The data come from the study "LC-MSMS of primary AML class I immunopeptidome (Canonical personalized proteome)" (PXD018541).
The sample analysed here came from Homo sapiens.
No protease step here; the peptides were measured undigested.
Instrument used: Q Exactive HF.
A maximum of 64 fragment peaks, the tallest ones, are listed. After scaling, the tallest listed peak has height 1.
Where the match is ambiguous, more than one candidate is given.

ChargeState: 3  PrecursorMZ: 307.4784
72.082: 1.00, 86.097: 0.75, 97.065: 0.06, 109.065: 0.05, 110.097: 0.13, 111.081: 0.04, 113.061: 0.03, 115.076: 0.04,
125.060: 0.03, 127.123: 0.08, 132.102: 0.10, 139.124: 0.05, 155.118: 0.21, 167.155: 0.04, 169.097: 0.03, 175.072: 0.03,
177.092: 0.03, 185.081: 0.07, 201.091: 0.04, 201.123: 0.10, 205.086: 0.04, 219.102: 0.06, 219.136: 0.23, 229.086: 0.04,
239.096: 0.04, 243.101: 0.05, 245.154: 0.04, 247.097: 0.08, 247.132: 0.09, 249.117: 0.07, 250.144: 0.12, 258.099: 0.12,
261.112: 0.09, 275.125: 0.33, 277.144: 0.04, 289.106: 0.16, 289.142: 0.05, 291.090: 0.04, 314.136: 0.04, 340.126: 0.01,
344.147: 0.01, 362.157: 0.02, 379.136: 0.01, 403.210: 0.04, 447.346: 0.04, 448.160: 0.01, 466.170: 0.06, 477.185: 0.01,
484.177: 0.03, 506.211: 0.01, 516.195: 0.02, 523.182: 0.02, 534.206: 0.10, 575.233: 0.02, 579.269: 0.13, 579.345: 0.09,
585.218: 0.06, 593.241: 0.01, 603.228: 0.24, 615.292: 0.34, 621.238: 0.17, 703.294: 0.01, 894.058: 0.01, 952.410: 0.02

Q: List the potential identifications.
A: {"DVEDGSVSL": "99%"}

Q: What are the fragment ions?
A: y1 at 132.102 | y2 at 219.136 | b3 at 344.147 | b5 at 516.195 | b6 at 603.228 | y2-H2O at 201.123 | b6-H2O at 585.218 | a6 at 575.233 | V immonium at 72.082 | L/I immonium at 86.097

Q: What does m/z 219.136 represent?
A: m/z 219.136, ion y2, the last 2 residues (SL), charge 1+.

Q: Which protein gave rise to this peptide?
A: E3 ubiquitin-protein ligase RNF128 (RNF128, Q8TEB7), residues 330 to 338.

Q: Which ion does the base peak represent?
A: Assignment for m/z 72.082: V immonium, i.e. the immonium ion of valine.

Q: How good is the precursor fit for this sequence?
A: Theory gives m/z 307.4784; the error is then -0.1 ppm.